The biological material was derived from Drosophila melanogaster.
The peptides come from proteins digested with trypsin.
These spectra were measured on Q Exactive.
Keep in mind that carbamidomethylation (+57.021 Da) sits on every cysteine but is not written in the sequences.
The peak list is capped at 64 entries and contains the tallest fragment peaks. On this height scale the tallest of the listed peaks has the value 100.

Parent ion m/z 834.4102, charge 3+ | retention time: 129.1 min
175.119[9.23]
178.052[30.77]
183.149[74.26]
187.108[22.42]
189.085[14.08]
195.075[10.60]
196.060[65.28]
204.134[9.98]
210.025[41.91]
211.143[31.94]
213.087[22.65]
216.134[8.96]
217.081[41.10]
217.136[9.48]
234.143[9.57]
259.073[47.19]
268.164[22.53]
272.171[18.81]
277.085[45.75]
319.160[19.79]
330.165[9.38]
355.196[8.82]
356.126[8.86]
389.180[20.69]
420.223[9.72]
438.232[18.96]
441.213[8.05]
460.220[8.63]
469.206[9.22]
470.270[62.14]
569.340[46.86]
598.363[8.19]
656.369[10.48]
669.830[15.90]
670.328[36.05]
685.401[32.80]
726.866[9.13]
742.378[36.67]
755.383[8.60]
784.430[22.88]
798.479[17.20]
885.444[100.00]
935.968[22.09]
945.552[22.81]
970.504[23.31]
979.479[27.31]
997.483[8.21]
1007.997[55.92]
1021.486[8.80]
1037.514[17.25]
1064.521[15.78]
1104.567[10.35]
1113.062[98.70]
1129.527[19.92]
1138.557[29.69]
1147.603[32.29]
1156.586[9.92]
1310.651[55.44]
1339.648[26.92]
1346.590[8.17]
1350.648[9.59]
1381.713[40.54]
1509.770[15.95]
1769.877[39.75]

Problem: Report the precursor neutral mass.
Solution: With 1.00728 as the proton mass, (m/z − 1.00728) × 3 = 2500.209 Da.

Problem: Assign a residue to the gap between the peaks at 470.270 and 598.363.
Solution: Between the peaks lies a gap of 128.093, matching lysine (K), for which the residue mass is 128.095.

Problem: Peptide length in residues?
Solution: It has 22 residues.

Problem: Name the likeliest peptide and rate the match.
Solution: EM(ox)PLGSTPYQAYSDFLSKPTPR (90%)

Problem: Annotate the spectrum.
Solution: 175.119 [y1], 183.149 [int. PL-CO], 189.085 [int. ST], 211.143 [int. PL], 213.087 [b2-CH4SO], 216.134 [int. SK], 259.073 [b2-H2O], 268.164 [int. PLG], 272.171 [y2], 277.085 [b2], 355.196 [int. PLGS], 356.126 [b3-H2O], 389.180 [int. PYQ], 460.220 [int. PYQA], 469.206 [b4-H2O], 470.270 [y4], 598.363 [y5], 685.401 [y6], 742.378 [y20 3+], 755.383 [y13 2+], 798.479 [y7], 885.444 [y15 2+], 935.968 [y16 2+], 945.552 [y8], 979.479 [y17 2+], 1007.997 [y18 2+], 1064.521 [y19 2+], 1104.567 [y20-NH3 2+], 1113.062 [y20 2+], 1147.603 [y10], 1310.651 [y11], 1381.713 [y12], 1509.770 [y13], 1769.877 [y15]